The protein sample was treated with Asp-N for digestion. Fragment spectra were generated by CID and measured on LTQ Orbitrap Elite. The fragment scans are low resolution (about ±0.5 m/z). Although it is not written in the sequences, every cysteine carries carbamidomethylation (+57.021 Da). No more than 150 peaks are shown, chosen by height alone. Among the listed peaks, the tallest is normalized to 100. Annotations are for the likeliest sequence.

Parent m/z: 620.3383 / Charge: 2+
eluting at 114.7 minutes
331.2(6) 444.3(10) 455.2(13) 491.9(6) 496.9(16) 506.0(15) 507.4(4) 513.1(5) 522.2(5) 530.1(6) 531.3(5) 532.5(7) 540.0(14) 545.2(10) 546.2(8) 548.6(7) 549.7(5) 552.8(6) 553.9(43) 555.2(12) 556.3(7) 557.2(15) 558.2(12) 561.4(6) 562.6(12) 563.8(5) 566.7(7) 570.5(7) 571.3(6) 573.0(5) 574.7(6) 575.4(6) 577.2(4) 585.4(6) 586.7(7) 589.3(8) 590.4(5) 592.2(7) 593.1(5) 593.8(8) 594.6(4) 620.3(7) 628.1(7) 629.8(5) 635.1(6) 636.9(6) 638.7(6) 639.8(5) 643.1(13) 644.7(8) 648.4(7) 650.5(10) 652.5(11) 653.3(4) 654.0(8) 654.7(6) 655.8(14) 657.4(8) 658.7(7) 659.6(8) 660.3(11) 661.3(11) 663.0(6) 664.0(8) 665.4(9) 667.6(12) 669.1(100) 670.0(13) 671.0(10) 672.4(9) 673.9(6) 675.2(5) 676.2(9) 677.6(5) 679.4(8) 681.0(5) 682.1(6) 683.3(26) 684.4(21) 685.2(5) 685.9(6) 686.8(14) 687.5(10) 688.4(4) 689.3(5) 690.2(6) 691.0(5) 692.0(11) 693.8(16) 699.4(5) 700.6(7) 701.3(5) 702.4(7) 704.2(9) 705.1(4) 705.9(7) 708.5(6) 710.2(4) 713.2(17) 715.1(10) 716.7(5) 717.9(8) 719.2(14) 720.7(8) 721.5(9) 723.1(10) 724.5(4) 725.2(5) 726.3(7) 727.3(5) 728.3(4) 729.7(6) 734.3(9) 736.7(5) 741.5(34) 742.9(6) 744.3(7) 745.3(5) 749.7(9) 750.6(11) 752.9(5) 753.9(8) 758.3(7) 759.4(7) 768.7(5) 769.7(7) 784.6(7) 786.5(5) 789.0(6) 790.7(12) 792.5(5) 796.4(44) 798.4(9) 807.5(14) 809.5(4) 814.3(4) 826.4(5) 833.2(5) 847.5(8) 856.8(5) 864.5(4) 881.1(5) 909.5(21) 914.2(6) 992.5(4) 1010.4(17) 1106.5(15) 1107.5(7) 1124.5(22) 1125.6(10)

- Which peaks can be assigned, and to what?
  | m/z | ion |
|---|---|
| 331.2 | y3 |
| 444.3 | y4 |
| 557.2 | y5 |
| 513.1 | b4 |
| 683.3 | b6 |
| 796.4 | b7 |
| 909.5 | b8 |
| 1010.4 | b9 |
| 992.5 | b9-H2O |
| 553.9 | y10-H2O(2+) or b10-H2O(2+) |
| 1106.5 | b10-H2O or y10-H2O |
| 1124.5 | y10 or b10 |

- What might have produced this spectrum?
  DHFLGLILTNP, probability 95%; HDFLGLILTNP, probability 5%
The peaks leave doubt about the order of one residue pair.

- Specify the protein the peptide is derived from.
  Squalene epoxidase erg1 (erg1, Q9C1W3), residues 186 to 196.

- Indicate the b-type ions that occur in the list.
  b4, b6, b7, b8 and b9.

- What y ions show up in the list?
  y3, y4 and y5.

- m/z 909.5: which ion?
  The m/z 909.5 peak is b8, meaning the first 8 residues (DHFLGLIL), charge 1+.